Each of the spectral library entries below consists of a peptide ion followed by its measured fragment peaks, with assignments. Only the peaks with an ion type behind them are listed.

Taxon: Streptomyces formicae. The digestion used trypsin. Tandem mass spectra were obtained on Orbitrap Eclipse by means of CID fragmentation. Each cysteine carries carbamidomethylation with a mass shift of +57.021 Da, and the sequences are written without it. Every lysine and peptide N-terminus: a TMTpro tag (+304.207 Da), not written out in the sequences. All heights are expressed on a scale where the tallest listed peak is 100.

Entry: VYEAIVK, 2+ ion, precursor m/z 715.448
404.2820 (52) <b1>; 451.3130 (100) <y1>; 567.3290 (18) <b2>; 696.3840 (33) <b3>; 706.4301 (12) <precursor-H2O²⁺>; 734.5040 (35) <y4>; 863.5370 (18) <y5>; 880.5060 (49) <b5>;
979.5660 (51) <b6>; 1026.6121 (83) <y6>; 1027.5990 (15) <y6 iso1>
Conf.: 0.99

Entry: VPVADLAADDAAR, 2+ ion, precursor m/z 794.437
404.2721 (40) <b1>; 432.2080 (7) <y4>; 547.2510 (1) <y5>; 600.3940 (4) <b3>; 618.3040 (1) <y6>; 671.4370 (2) <b4>; 689.3051 (2) <y7>; 785.3970 (4) <y8-NH3>;
786.4760 (6) <b5>; 802.4041 (13) <y8>; 899.5151 (2) <b6>; 917.4020 (2) <y9>; 988.4611 (6) <y10>; 1156.6641 (9) <b9>; 1184.5790 (100) <y12>; 1271.6721 (10) <b10>;
1413.7180 (2) <b12>
Conf.: 0.99

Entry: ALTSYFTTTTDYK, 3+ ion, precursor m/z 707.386
451.3160 (89) <y1>; 614.3900 (100) <y2>; 729.3900 (64) <y3>; 812.4351 (6) <y4-H2O>; 830.4460 (46) <y4>; 931.4971 (13) <y5>; 1088.5900 (13) <b7>
Conf.: 0.99

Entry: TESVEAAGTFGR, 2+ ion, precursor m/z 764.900
535.3010 (33) <b2>; 622.3331 (33) <b3>; 679.3470 (91) <y7>; 755.8840 (100) <precursor-H2O²⁺>; 756.3751 (23) <precursor-NH3²⁺>; 850.4410 (80) <b5>; 907.4570 (15) <y9>; 992.5140 (36) <b7>;
994.4891 (65) <y10>; 1123.5210 (54) <y11>; 1354.6770 (27) <b11>; 1355.6631 (11) <b11 iso1>
Conf.: 0.99